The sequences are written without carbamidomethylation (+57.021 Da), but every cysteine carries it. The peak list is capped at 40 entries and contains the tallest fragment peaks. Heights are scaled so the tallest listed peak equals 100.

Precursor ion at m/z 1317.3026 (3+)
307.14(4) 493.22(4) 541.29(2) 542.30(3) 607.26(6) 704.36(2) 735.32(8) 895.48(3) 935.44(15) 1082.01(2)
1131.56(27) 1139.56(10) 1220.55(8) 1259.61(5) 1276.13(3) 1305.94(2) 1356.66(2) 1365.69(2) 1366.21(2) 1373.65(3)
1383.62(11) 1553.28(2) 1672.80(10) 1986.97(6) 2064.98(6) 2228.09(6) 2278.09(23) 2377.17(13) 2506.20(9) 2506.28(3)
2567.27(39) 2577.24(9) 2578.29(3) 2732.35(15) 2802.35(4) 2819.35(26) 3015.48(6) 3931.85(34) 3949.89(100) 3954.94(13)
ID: EGILQYCQEVYPELQITNVVEANQPVSIQNWCK (prob. 0.98)
PTMs: only the fixed ones; Monoisotopic mass: 3948.9026 Da; Observed mass: 3948.886 Da
Peak labels:
| m/z | ion |
|---|---|
| 307.14 | y2 |
| 493.22 | y3 |
| 541.29 | b5 |
| 607.26 | y4 |
| 704.36 | b6 |
| 735.32 | y5 |
| 935.44 | y7 |
| 1131.56 | y9 |
| 1220.55 | b10 |
| 1259.61 | y10 |
| 1356.66 | y23-H2O^2 |
| 1365.69 | y23^2 |
| 1373.65 | y11 |
| 1383.62 | b11 |
| 1672.80 | y14 |
| 1986.97 | y17 |
| 2064.98 | b17 |
| 2228.09 | y19 |
| 2278.09 | b19 |
| 2377.17 | b20 |
| 2506.20 | b21 |
| 2567.27 | y22 |
| 2577.24 | b22 |
| 2802.35 | b24-NH3 |
| 2819.35 | b24 |
| 3015.48 | b26 |
| 3949.89 | precursor |

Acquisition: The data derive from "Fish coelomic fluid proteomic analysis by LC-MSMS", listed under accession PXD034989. The enzyme used for digestion was trypsin. Recorded on timsTOF Pro.